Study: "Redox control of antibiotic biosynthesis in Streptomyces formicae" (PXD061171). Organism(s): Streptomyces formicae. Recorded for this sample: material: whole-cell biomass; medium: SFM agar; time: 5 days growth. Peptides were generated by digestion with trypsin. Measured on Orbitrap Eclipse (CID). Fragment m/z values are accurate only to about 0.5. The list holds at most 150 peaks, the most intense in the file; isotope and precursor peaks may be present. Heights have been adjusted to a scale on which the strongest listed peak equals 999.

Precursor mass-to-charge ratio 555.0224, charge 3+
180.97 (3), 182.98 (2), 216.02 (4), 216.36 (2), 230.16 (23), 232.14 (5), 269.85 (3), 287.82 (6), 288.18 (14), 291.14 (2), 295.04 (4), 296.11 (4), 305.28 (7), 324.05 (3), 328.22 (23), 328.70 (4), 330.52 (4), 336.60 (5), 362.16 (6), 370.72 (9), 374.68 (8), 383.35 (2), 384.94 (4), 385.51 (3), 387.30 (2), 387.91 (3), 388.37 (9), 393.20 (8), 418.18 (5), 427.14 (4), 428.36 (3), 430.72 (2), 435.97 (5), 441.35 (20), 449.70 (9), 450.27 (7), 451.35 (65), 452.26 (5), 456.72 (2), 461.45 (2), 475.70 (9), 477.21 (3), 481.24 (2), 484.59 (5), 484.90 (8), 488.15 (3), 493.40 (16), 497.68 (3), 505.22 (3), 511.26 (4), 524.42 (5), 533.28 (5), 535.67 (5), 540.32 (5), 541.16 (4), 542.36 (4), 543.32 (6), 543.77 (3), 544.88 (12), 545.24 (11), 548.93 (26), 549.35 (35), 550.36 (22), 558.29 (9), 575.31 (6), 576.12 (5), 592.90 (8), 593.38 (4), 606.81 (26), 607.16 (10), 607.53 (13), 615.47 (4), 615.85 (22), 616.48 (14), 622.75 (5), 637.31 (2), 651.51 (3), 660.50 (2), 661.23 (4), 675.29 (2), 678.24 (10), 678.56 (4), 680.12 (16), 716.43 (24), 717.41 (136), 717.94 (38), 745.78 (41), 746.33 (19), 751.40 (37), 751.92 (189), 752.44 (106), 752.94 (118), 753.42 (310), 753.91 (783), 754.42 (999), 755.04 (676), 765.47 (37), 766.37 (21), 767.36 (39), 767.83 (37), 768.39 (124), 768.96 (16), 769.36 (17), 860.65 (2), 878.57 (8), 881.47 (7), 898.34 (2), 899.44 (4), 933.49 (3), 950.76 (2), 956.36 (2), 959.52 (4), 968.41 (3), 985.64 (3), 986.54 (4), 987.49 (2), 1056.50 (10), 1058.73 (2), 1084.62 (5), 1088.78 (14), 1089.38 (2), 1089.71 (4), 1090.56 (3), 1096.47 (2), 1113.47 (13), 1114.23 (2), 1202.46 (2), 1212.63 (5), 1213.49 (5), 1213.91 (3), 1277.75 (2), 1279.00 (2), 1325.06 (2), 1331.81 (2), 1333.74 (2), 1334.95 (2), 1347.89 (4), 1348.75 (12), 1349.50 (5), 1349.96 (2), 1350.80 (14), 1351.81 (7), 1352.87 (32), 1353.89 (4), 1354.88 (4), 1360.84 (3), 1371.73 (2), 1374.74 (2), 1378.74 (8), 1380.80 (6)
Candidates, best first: {"(+304.21)-GGRPLLSQVK(+304.21)": "probable"}
Formula: C62[13C]14H133N17[15N]4O19
Mass error: +1.0 ppm
Intensity explained: 7%
Backbone bonds with an ion: 2 of 9
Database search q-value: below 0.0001
Residues the ladder does not order: G1-L6, S7-V9
Ion assignments: 451.35 y1 | 765.47 y4 | 606.81 b9++ | 767.36 b5-H2O | 768.39 b5-NH3 | 452.26 y1 iso1 | 766.37 y4 iso1